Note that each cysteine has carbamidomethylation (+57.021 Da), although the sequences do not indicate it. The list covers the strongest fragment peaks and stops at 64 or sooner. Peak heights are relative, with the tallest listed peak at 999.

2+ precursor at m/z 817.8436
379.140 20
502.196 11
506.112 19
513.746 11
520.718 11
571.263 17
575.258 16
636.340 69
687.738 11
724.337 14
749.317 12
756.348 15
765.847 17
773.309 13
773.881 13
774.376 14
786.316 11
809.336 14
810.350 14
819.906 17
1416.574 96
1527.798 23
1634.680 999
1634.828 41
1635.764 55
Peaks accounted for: 379.140 -> b3; 513.746 -> y8^2; 571.263 -> y9^2; 636.340 -> y5; 773.309 -> y12-H2O^2; 809.336 -> precursor-NH3^2; 1416.574 -> y11; 1634.680 -> precursor
Best candidate: AFCDDDFQGFERK [90%]
Mods: only the fixed ones
Elemental formula: C71H99N19O24S
Precursor mass error: -6.4 ppm
Intensity explained: 80%
Bonds covered: 5 of 12
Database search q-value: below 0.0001
Order not fixed by the main ion series: A1-F2, D6-Q8, G9-K13

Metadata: Enzyme used for proteolysis: trypsin.